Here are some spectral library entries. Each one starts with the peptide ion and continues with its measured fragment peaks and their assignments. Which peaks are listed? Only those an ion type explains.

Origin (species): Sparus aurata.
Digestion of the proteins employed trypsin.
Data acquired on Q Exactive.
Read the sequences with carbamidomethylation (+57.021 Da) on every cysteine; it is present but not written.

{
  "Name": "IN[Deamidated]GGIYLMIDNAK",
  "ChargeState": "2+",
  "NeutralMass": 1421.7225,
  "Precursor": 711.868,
  "mzs": [129.102, 130.085, 136.075, 143.117, 147.112, 171.112, 218.148, 229.117, 230.076, 249.158, 277.153, 315.164, 325.148, 332.190, 343.159, 408.192, 430.189, 447.217, 560.300, 591.310, 619.304, 691.339, 804.423, 967.485, 1080.572, 1137.588, 1194.612, 1309.637],
  "intensities": [19, 13, 31, 21, 23, 10, 15, 16, 58, 12, 22, 80, 25, 36, 62, 11, 11, 44, 39, 13, 15, 68, 58, 100, 10, 10, 14, 45],
  "ann": ["y1-H2O", "y1-NH3", "imm. Y", "GI-CO internal", "y1", "GI internal", "y2", "b2", "DN internal", "IY-CO internal", "IY internal", "y3-NH3", "b4-H2O", "y3", "b4", "YLM internal", "y4-NH3", "y4", "y5", "a6", "b6", "y6", "y7", "y8", "y9", "y10", "y11", "y12"]
}
Confidence in the match: 0.99